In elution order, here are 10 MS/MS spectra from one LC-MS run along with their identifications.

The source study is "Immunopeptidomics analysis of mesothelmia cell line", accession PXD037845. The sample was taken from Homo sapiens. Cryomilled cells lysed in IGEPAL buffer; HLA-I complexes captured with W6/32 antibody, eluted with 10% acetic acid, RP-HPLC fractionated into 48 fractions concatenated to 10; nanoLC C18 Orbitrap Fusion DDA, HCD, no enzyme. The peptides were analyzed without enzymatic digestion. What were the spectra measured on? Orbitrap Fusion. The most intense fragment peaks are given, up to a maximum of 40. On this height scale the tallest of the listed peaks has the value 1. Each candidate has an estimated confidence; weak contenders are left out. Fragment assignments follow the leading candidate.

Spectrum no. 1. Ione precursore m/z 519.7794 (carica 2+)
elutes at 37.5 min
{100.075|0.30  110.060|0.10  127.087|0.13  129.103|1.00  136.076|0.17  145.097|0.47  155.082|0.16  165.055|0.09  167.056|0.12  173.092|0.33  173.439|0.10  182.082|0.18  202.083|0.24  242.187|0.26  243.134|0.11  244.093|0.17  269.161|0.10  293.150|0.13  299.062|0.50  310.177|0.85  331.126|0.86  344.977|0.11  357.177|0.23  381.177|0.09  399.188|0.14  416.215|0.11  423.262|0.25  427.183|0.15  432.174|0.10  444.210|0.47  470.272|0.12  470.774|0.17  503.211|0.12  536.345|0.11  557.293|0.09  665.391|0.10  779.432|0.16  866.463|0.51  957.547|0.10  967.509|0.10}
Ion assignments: y1+ +Y (182.082), y2+ +K (310.177), y3+ +I (423.262), y4+ +I (536.345), y5+ +E (665.391), y6+ +N (779.432), y7+ +S (866.463), y8+ +T (967.509), b2+ +AT (173.092), b5+ +SNE (503.211), y2-NH3+ (293.150), b2-H2O+ (155.082), a2+ (145.097), int SNE (331.126), int NEI (357.177), int TSNE (432.174), int SNEI (444.210), immonium Y (136.076)
Candidates, best first: {"ATSNEIIKY": "very strong, 99%"}

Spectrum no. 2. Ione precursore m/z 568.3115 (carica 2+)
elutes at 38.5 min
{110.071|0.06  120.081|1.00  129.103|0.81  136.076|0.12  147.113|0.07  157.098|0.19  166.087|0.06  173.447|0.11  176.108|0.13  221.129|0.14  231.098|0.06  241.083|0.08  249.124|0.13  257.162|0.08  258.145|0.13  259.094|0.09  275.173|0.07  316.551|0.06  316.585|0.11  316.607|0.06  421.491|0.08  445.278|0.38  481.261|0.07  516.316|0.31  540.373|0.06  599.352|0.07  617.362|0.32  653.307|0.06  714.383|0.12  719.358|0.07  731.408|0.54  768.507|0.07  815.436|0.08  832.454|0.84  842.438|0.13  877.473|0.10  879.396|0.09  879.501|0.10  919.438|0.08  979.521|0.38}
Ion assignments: y1+ +K (147.113), y2+ +Q (275.173), y4+ +GL (445.278), y5+ +A (516.316), y6+ +T (617.362), y7+ +N (731.408), y8+ +T (832.454), y9+ +F (979.521), b2+ +GV (157.098), y2-H2O+ (257.162), y2-NH3+ (258.145), y6-H2O+ (599.352), y7-NH3+ (714.383), y8-NH3+ (815.436), y9-H2O++ (481.261), a2+ (129.103), int FT-CO (221.129), int FT (249.124), immonium F (120.081)
Candidates, best first: {"GVFTNTAGLQK": "very strong, 99%"}

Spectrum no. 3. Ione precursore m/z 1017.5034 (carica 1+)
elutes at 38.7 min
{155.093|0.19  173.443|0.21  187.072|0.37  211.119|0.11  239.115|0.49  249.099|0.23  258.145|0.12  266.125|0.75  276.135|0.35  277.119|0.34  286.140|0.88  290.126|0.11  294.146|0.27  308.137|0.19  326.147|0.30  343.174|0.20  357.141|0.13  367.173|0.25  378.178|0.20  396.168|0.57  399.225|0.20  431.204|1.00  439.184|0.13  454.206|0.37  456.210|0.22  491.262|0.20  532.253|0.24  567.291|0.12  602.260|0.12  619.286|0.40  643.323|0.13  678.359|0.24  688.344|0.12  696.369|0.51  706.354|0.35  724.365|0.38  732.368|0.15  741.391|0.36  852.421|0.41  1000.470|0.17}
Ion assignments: y2+ +QF (294.146), y3+ +H (431.204), y4+ +T (532.253), y5+ +S (619.286), y6+ +I (732.368), b2+ +GE (187.072), b3+ +V (286.140), b4+ +I (399.225), b7+ +STH (724.365), b8+ +Q (852.421), y2-H2O+ (276.135), y5-NH3+ (602.260), b7-H2O+ (706.354), a3+ (258.145), a7+ (696.369), parent-NH3+ (1000.470), int TH-CO (211.119), int TH (239.115), int HQ (266.125), int STH-H2O (308.137), int STH (326.147), int THQ (367.173), int STHQ (454.206)
Candidates, best first: {"GEVISTHQF": "very strong, 99%"}

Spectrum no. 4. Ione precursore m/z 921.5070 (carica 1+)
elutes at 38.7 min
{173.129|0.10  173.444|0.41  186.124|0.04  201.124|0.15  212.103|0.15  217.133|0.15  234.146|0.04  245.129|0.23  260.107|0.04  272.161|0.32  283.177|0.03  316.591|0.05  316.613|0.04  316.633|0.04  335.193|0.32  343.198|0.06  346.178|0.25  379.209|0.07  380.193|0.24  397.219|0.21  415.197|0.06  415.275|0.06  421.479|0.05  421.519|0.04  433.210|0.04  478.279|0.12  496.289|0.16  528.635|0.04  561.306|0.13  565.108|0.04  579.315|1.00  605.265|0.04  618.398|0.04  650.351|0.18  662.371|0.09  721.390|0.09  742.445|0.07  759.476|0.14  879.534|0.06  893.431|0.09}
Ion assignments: y2+ +SK (234.146), y3+ +T (335.193), y5+ +PF (579.315), y6+ +A (650.351), y7+ +A (721.390), b2+ +SI (201.124), b3+ +A (272.161), b4+ +A (343.198), y5-H2O+ (561.306), a2+ (173.129), int PF-CO (217.133), int PF (245.129), int PFT (346.178), int PFTS (433.210)
Candidates, best first: {"SIAAPFTSK": "very strong, 99%"}

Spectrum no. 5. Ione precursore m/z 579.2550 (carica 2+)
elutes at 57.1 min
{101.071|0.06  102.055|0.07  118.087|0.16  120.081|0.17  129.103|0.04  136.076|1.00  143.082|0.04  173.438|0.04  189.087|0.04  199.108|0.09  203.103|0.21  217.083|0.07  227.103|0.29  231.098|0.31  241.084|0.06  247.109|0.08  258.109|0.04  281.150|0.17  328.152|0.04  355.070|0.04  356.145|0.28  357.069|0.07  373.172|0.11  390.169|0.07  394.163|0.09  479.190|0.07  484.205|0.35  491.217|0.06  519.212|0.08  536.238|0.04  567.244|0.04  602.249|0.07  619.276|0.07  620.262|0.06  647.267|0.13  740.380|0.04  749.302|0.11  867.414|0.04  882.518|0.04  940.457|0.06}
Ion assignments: y1+ +V (118.087), y2+ +Y (281.150), b2+ +TE (231.098), b3+ +Y (394.163), b4+ +P (491.217), b5+ +E (620.262), b6+ +E (749.302), b5-H2O+ (602.249), a2+ (203.103), int PE-CO (199.108), int PE (227.103), int EQ (258.109), int PEE (356.145), int EYP (390.169), int PEEQ (484.205), int EYPE (519.212), int PEEQY (647.267), immonium Q (101.071), immonium E (102.055), immonium Y (136.076)
Candidates, best first: {"TEYPEEQYV": "very strong, 99%"}

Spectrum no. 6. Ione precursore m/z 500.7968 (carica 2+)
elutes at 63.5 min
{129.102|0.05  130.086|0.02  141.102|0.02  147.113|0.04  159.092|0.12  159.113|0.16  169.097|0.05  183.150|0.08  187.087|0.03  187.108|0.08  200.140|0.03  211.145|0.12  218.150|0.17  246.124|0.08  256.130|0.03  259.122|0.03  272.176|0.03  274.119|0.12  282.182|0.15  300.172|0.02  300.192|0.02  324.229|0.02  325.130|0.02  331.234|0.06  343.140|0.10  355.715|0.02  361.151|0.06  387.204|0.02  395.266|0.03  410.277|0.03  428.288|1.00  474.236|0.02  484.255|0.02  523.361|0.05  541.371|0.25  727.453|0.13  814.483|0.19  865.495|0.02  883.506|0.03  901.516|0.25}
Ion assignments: y1+ +K (147.113), y2+ +A (218.150), y3+ +L (331.234), y4+ +P (428.288), y5+ +L (541.371), y6+ +W (727.453), y7+ +S (814.483), y8+ +S (901.516), b2+ +VS (187.108), y1-H2O+ (129.102), y1-NH3+ (130.086), y2-H2O+ (200.140), y4-H2O+ (410.277), y6-NH3++ (355.715), y8-H2O+ (883.506), b2-H2O+ (169.097), b3-H2O+ (256.130), a2+ (159.113), int LP-CO (183.150), int LP (211.145), int SW-CO (246.124), int WL-CO (272.176), int SW (274.119), int PLA (282.182), int WL (300.172), int LPL (324.229), int SSW-H2O (343.140), int SSW (361.151), int SWL (387.204), int LPLA (395.266), int SSWL (474.236), int SWLP (484.255), immonium W (159.092)
Candidates, best first: {"VSSWLPLAK": "very strong, 99%"}

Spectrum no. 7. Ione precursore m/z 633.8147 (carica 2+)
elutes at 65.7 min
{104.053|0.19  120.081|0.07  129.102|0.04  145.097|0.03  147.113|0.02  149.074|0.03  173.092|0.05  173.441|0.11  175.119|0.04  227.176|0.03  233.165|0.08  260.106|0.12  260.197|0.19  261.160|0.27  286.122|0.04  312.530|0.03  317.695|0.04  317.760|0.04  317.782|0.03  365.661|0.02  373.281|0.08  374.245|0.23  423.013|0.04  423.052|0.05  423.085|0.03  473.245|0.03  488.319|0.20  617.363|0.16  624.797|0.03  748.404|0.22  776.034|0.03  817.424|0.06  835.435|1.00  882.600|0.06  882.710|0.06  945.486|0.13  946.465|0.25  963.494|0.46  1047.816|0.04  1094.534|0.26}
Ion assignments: y1+ +R (175.119), y4+ +SLL (488.319), y5+ +E (617.363), y6+ +M (748.404), y7+ +S (835.435), y8+ +Q (963.494), y9+ +M (1094.534), b2+ +AT (173.092), y7-H2O+ (817.424), y8-H2O+ (945.486), y8-NH3+ (946.465), y8-H2O++ (473.245), b3-H2O+ (286.122), a2+ (145.097), int LL (227.176), int MQ (260.106), immonium M (104.053)
Candidates, best first: {"ATMQSMESLLR": "very strong, 99%"}

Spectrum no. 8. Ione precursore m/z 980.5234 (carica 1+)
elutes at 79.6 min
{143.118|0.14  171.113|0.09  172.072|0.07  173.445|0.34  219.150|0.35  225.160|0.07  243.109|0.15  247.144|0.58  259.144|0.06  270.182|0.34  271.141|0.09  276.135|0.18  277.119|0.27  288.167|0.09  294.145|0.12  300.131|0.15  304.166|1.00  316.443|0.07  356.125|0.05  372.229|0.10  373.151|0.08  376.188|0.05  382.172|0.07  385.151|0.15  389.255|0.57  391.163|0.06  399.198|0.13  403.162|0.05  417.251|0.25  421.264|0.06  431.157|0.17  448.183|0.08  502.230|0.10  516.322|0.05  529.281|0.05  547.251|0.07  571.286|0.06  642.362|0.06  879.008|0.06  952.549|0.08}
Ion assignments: y2+ +QF (294.145), b2+ +FV (247.144), b3+ +G (304.166), b4+ +I (417.251), b5+ +V (516.322), y2-H2O+ (276.135), y4-NH3+ (448.183), y5-NH3+ (547.251), a2+ (219.150), a4+ (389.255), int VGI (270.182), int VGN (271.141), int GNQ (300.131), int VGNQ (399.198)
Candidates, best first: {"FVGIVGNQF": "very strong, 99%"}

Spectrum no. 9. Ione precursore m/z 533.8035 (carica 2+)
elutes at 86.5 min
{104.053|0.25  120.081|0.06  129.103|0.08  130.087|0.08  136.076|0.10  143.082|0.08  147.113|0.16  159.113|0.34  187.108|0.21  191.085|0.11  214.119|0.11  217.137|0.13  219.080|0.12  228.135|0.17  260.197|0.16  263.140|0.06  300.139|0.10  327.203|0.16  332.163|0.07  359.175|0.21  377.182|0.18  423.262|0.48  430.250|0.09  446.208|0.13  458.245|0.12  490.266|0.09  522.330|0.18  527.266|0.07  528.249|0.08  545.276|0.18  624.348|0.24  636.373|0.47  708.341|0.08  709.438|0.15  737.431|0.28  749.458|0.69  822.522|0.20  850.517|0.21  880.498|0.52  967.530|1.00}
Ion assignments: y1+ +K (147.113), y2+ +L (260.197), y3+ +Y (423.262), y4+ +V (522.330), y5+ +N (636.373), y6+ +L (749.458), y7+ +M (880.498), y8+ +S (967.530), b2+ +VS (187.108), b5+ +MLN (545.276), y1-H2O+ (129.103), y1-NH3+ (130.087), b3-H2O+ (300.139), b5-H2O+ (527.266), b5-NH3+ (528.249), a2+ (159.113), int SM-CO (191.085), int NV (214.119), int SM (219.080), int LN (228.135), int VY (263.140), int LNV (327.203), int SML (332.163), int MLN (359.175), int NVY (377.182), int SMLN (446.208), int MLNV (458.245), int LNVY (490.266), immonium M (104.053), immonium Y (136.076)
Candidates, best first: {"VSMLNVYLK": "very strong, 99%"}

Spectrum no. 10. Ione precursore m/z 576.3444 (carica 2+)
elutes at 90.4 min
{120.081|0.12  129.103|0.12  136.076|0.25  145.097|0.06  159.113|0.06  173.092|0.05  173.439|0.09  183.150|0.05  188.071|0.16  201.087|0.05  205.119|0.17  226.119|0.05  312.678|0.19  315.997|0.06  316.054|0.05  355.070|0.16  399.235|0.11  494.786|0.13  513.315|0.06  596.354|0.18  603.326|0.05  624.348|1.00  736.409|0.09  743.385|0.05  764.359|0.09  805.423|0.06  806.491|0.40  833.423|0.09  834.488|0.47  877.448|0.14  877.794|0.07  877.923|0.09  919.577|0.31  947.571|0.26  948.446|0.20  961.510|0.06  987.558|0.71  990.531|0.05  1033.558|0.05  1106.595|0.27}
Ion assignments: y2+ +SV (205.119), b3+ +REL (399.235), b5+ +PQ (624.348), b5++ (312.678), b7+ +PL (834.488), b8+ +L (947.571), a5+ (596.354), a7+ (806.491), a8+ (919.577)
Candidates, best first: {"RELPQPLLSV": "strong, 90%"}